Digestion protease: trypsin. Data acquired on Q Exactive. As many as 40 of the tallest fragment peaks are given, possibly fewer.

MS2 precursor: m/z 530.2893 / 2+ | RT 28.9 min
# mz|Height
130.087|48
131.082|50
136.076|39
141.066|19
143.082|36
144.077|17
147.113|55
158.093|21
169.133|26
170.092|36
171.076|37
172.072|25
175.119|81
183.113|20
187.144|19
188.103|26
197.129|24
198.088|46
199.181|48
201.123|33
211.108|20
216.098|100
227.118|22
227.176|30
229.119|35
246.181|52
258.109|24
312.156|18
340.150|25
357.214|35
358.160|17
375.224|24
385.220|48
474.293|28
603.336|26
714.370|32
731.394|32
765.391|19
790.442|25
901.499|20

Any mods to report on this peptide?
Yes. To report: carbamidomethylation on the N-terminus.

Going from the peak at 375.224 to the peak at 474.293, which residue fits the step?
Here the gap is 99.069, a match for valine (V) with its residue mass of 99.068.

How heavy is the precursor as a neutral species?
1058.564 Da. Working: subtract the proton mass 1.00728 from the m/z, then multiply by 2.

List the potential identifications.
(cam)-TGLQEVEVK
Probability: 0.90

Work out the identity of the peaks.
147.113: y1 | 246.181: y2 | 375.224: y3 | 474.293: y4 | 603.336: y5 | 731.394: y6 | 901.499: y8 | 216.098: b2 | 130.087: y1-NH3 | 357.214: y3-H2O | 714.370: y6-NH3 | 198.088: b2-H2O | 131.082: a1 | 188.103: a2 | 201.123: internal EV-CO | 211.108: internal EV-H2O | 229.119: internal EV | 258.109: internal QE | 340.150: internal EVE-H2O | 358.160: internal EVE

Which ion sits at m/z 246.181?
The ion y2 accounts for m/z 246.181: the last 2 residues (VK), charge 1+.

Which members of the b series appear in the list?
b2.